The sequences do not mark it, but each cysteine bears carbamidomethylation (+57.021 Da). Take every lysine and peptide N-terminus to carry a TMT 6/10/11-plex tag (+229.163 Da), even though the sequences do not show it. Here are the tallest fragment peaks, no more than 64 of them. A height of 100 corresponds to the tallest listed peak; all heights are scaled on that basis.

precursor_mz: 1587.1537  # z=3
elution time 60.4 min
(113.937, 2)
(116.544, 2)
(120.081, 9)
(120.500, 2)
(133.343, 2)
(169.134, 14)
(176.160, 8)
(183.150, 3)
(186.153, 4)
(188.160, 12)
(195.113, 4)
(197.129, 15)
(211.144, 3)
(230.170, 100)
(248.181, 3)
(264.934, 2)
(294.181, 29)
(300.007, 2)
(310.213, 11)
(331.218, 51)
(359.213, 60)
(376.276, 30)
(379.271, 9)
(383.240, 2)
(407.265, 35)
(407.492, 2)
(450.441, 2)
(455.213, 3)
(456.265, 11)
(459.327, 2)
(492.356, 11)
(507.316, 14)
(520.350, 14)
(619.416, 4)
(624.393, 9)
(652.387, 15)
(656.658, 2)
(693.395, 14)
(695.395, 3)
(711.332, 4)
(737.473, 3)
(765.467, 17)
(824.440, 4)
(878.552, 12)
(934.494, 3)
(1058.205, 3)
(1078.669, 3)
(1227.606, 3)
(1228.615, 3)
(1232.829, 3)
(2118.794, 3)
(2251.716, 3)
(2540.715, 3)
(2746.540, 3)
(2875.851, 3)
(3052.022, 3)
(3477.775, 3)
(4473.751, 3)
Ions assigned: 230.170 = whole tag | 359.213 = b1 | 331.218 = a1 | 407.265 = internal PPVL | 376.276 = y1 | 294.181 = internal PPV | 765.467 = b5 | 197.129 = internal PV | 652.387 = b4 | 507.316 = y2 | 169.134 = internal PV-CO | 520.350 = internal PPVLI | 693.395 = y3 | 878.552 = b6 | 456.265 = b2 | 310.213 = internal PVL | 624.393 = a4 | 120.081 = immonium F | 824.440 = y4 | 195.113 = internal PP | 619.416 = internal PPVLIV | 711.332 = internal PLEDQQ | 737.473 = a5 | 183.150 = internal PL-CO | 455.213 = internal PLED | 1078.669 = b8 | 1227.606 = y19++ | 211.144 = internal PL
Candidates, best first:
  EPPVLIVTPLEDQQVFVGDRVEMSVEVSEEGAQVMWMK (0.90)
Modifications: only the fixed ones | Chemical formula: C206[13C]8H342N48[15N]2O65S3 | Theoretical neutral mass: 4758.4364 Da | Mass error: +0.6 ppm | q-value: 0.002 | Taxon: Mus musculus | Observed mass: 4758.439 Da | Stretches of unproven order: P3-V4, V7-T8, P9-D19, R20-V34

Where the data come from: Source organism: Mus musculus. Recorded for this sample: strain: C57BL/6 background; material: tibialis anterior muscle; health: mixed: healthy and Duchenne muscular dystrophy models; multiplexed genotypes: wild type, mdx, mdx52 (3 mice each); fraction: IEF fraction 13. Protease for the digest: trypsin. Instrument: Q Exactive (fragmentation by HCD).